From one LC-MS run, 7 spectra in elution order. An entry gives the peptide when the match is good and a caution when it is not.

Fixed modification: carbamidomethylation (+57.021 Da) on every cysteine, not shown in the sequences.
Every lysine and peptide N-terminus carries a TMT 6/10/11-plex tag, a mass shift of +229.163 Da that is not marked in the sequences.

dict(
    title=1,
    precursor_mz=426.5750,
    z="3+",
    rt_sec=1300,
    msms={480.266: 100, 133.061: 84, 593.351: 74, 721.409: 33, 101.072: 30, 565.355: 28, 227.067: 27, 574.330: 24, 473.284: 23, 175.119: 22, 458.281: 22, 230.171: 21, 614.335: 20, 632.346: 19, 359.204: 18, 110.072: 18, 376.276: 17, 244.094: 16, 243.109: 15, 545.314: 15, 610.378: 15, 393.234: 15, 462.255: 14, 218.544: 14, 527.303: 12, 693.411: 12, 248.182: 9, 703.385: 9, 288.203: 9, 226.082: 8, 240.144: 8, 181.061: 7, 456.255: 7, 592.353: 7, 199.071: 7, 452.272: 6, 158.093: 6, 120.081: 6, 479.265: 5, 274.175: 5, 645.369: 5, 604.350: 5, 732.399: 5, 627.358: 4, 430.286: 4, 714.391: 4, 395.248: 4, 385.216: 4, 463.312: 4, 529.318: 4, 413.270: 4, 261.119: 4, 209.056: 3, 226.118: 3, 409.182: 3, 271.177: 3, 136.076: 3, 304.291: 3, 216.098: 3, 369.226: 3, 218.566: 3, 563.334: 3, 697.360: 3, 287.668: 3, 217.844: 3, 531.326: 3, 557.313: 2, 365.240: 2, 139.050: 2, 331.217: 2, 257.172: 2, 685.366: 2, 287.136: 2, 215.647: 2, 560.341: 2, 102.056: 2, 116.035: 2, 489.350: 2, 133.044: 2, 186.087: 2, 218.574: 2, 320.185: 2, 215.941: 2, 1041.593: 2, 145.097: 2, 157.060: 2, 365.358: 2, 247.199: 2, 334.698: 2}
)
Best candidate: EVSSATNALR with an M+1 precursor (prob. 99%)
Peaks accounted for: {"immonium E": 102.06, "y_1-NH3+": 158.09, "y_1+": 175.12, "cleaved tag": 230.17, "y_2-NH3+": 271.18, "internal ATN": 287.14, "y_5++": 287.67, "y_2+": 288.20, "a_1+": 331.22, "a_2+": 430.29, "y_4-NH3+": 456.26, "b_2+": 458.28, "y_4+": 473.28, "b_3-H2O+": 527.30, "b_3+": 545.31, "y_5+": 574.33, "a_4+": 604.35, "b_4-H2O+": 614.34, "y_6-H2O+": 627.36, "b_4+": 632.35, "y_6+": 645.37, "b_5-H2O+": 685.37, "b_5+": 703.39, "y_7-H2O+": 714.39, "y_7+": 732.40}

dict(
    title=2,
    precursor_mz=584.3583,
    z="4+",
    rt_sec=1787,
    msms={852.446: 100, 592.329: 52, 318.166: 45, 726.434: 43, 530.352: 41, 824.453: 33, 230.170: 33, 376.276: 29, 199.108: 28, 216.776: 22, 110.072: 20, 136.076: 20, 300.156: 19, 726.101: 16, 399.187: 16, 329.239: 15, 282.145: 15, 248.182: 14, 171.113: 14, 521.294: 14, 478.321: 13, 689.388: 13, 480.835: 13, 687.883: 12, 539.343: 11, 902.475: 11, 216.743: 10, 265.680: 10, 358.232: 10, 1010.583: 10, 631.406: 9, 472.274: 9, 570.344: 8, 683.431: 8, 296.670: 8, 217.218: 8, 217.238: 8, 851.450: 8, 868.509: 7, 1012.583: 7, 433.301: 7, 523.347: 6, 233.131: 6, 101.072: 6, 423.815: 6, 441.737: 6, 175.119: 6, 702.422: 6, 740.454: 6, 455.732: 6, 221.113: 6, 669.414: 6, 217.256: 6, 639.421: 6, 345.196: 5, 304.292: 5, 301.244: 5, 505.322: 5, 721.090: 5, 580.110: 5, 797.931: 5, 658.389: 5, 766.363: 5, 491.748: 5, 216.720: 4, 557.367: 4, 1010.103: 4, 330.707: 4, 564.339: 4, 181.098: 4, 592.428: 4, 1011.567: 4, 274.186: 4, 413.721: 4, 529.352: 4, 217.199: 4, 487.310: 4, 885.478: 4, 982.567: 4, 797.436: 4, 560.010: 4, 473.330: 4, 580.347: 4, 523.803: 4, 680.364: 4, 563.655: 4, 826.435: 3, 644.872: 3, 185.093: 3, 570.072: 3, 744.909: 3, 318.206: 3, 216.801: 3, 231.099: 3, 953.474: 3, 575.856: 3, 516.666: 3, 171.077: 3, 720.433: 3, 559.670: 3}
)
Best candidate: VLSEEDKN[Deamidated]NIKK (prob. 65%)
Peaks accounted for: {"cleaved tag": 230.17, "a_1+": 301.24, "b_1+": 329.24, "y_1+": 376.28, "y_3++": 423.82, "y_6+++": 478.32, "y_4++": 480.84, "y_7+++": 516.67, "b_3+": 529.35, "y_8+++": 559.67, "y_8+++ iso1": 560.01, "p-NH3++++": 580.11, "b_4+": 658.39, "b_8++": 687.88, "b_9++": 744.91, "b_6+": 902.48}

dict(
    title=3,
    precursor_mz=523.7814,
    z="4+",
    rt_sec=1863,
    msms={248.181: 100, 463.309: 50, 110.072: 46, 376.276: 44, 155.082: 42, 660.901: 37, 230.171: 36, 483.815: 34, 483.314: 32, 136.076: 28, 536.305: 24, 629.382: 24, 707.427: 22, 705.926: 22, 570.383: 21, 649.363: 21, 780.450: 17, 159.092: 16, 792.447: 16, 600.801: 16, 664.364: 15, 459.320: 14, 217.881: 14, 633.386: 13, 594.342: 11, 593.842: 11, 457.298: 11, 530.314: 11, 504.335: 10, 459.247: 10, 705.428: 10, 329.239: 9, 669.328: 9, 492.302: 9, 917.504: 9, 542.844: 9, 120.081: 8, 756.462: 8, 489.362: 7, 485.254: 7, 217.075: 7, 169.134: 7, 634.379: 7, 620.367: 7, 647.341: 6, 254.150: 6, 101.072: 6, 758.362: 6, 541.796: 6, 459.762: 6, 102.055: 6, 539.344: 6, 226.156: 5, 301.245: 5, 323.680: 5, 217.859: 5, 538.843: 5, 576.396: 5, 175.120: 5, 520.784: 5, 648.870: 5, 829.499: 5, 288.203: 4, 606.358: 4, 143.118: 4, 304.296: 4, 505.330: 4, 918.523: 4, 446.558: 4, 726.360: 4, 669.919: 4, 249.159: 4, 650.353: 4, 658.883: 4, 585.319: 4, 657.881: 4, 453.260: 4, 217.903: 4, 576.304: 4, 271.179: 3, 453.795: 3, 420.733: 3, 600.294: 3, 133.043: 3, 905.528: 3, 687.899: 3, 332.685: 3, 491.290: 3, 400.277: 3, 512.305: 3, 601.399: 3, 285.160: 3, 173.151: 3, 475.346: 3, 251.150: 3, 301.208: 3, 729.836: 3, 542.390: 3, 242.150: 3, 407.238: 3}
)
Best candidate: M[Oxidation]VQVHELSCEGISK with an M+1 precursor (prob. 65%)
Peaks accounted for: {"immonium Q": 101.07, "immonium E": 102.06, "immonium H": 110.07, "immonium C(cam)": 133.04, "cleaved tag": 230.17, "y_1+": 376.28, "b_5++": 420.73, "y_2+": 463.31, "b_6++": 485.25, "b_7++": 541.80, "b_8-H2O++": 576.30, "y_3+": 576.40, "b_8++": 585.32, "b_11++": 758.36}

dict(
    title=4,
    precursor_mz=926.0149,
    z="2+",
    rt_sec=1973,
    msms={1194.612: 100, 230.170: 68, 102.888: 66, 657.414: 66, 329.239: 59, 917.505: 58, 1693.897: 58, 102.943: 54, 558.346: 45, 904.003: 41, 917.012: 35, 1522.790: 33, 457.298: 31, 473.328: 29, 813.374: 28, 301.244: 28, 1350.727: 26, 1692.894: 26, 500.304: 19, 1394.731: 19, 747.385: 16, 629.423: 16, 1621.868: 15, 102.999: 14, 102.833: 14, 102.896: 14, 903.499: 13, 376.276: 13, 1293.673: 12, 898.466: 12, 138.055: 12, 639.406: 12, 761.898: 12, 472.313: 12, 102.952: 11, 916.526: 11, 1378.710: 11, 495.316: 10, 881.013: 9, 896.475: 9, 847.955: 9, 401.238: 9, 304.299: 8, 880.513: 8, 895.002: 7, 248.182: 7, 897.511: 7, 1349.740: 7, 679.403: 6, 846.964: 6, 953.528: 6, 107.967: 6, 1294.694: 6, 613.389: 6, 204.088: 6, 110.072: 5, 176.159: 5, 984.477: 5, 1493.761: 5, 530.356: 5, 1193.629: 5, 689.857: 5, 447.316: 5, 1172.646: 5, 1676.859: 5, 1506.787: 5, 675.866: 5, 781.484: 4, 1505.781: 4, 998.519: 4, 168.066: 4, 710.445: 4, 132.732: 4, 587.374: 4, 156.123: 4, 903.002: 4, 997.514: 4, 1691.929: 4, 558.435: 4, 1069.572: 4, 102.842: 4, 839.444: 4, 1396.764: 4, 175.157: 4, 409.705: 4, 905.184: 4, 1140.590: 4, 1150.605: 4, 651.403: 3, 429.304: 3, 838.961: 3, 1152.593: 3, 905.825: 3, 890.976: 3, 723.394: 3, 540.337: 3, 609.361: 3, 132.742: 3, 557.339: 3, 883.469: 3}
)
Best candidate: GNVPLAATGSSSMAK with an M+2 precursor (prob. 50%)
Peaks accounted for: {"cleaved tag": 230.17, "y_1+": 376.28, "b_2+": 401.24, "y_2-H2O+": 429.30, "y_2+": 447.32, "a_3+": 472.31, "b_3+": 500.30, "b_5+": 710.45, "b_6+": 781.48, "y_6+": 839.44, "y_7+": 896.48, "p-NH3++": 916.53, "y_8+": 997.51, "y_8+ iso1": 998.52, "y_12+": 1349.74}

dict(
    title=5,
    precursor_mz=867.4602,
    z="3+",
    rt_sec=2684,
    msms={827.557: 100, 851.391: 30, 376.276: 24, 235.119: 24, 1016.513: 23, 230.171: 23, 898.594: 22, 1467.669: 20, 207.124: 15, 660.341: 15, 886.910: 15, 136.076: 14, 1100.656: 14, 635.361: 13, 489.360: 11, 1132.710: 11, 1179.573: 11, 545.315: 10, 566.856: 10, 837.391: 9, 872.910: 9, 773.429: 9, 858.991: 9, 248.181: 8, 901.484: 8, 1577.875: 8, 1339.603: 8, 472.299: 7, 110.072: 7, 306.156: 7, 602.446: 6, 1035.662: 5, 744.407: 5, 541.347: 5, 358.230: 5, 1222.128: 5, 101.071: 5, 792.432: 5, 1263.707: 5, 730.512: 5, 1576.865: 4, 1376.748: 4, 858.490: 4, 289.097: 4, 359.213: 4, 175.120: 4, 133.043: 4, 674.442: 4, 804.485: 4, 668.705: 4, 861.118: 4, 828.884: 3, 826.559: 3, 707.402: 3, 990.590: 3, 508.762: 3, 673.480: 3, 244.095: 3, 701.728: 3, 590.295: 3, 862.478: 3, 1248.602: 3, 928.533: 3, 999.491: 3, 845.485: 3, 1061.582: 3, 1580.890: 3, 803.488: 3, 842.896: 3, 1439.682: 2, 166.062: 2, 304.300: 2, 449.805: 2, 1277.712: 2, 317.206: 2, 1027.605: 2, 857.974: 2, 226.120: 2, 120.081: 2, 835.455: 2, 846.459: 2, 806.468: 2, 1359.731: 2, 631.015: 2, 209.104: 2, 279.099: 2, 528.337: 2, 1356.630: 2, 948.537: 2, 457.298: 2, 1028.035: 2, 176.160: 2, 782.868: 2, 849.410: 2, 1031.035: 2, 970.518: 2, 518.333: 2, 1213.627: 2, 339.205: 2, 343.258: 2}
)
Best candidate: SLDDLQDYCQPHAPGALLK with an M+1 precursor (prob. 99%)
Peaks accounted for: {"immonium Q": 101.07, "immonium H": 110.07, "immonium C(cam)": 133.04, "immonium Y": 136.08, "internal PH-CO": 207.12, "internal HA": 209.10, "internal QP": 226.12, "cleaved tag": 230.17, "internal PH": 235.12, "internal QD": 244.10, "internal DY": 279.10, "internal CQ": 289.10, "internal PHA": 306.16, "b_1+": 317.21, "internal PGAL": 339.21, "y_1+": 376.28, "y_7++": 449.81, "y_2+": 489.36, "y_8++": 518.33, "b_3+": 545.32, "y_9++": 566.86, "y_3+": 602.45, "b_4+": 660.34, "y_4+": 673.48, "y_5+": 730.51, "b_5+": 773.43, "y_12++": 792.43, "y_6+": 827.56, "b_12++": 851.39, "p-H2O+++": 861.12, "b_13++": 886.91, "y_7+": 898.59, "b_6+": 901.48, "y_15++": 970.52, "b_7-NH3+": 999.49, "b_7+": 1016.51, "y_16++": 1028.04, "y_8+": 1035.66, "y_9+": 1132.71, "b_8+": 1179.57, "b_9+": 1339.60, "b_10+": 1467.67}

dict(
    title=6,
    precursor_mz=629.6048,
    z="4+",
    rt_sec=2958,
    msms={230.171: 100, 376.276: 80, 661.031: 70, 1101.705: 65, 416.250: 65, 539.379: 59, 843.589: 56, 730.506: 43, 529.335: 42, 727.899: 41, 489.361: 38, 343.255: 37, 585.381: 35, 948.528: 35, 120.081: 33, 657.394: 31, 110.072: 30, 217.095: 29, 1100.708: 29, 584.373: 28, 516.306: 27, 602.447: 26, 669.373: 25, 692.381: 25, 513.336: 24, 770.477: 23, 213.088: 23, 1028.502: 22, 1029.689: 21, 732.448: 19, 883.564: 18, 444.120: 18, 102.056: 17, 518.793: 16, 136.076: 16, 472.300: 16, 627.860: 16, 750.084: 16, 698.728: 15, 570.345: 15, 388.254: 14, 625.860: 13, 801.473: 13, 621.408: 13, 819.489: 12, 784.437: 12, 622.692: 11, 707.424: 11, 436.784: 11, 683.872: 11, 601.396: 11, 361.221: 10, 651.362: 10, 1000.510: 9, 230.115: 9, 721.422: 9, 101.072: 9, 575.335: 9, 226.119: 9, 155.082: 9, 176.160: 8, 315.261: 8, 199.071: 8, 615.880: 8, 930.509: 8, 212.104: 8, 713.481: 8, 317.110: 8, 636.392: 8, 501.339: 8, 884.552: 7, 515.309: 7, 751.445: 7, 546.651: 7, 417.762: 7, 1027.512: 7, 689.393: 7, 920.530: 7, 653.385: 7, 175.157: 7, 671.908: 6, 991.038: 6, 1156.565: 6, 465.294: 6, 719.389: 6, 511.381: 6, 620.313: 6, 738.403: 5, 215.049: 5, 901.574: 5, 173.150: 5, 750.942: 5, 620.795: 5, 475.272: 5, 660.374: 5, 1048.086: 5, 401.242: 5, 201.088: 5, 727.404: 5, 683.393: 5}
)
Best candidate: LELFSELAEDKENYK (prob. 99%)
Peaks accounted for: {"immonium E": 102.06, "immonium F": 120.08, "immonium Y": 136.08, "cleaved tag": 230.17, "a_1+": 315.26, "b_1+": 343.26, "y_1+": 376.28, "b_2+": 472.30, "y_5++": 570.35, "b_3+": 585.38, "y_6++": 627.86, "y_3+": 653.39, "y_7-NH3++": 683.87, "y_7++": 692.38, "y_8-NH3++": 719.39, "y_8++": 727.90, "b_4+": 732.45, "y_9++": 784.44, "b_5-H2O+": 801.47, "b_5+": 819.49, "a_6+": 920.53, "b_6-H2O+": 930.51, "b_6+": 948.53}

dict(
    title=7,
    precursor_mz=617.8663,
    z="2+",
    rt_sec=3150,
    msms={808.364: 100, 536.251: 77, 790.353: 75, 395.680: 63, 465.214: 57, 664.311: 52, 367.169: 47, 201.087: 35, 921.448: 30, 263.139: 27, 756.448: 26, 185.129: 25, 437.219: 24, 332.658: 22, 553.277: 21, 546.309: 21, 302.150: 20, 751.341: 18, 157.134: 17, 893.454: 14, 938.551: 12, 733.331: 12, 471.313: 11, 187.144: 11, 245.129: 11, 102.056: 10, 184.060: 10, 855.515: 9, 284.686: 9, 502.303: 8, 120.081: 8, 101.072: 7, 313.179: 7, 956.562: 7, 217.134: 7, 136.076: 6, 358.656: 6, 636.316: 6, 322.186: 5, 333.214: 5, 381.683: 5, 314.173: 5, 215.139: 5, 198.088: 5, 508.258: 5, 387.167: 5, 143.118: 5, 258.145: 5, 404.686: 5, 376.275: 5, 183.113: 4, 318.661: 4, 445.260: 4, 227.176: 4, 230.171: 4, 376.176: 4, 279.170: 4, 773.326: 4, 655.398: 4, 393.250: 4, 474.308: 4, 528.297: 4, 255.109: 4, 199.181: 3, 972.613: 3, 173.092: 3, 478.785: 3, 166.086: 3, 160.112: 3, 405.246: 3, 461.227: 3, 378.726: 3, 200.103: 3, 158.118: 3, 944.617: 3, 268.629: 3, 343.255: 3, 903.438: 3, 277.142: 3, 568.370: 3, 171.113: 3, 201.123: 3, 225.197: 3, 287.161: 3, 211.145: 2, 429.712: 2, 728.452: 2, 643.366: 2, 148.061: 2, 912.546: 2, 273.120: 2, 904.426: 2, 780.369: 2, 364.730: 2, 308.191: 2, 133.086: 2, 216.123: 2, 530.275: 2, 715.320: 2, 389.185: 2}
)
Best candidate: SQTPLVTLF (prob. 90%)
Peaks accounted for: {"immonium Q": 101.07, "immonium F": 120.08, "y_1+": 166.09, "cleaved tag": 230.17, "y_2+": 279.17, "b_2+": 445.26, "b_3-H2O+": 528.30, "b_3+": 546.31, "b_4+": 643.37, "a_5+": 728.45, "b_5+": 756.45, "b_6+": 855.52, "b_7-H2O+": 938.55, "b_7+": 956.56}

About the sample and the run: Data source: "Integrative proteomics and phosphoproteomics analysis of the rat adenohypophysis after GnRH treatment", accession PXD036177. Source species: Rattus norvegicus. Experimental condition: material: adenohypophysis; multiplexed conditions: negative control and GnRH (gonadorelin) treated. The enzyme used for digestion was trypsin. Instrument: Q Exactive HF (fragmentation by HCD).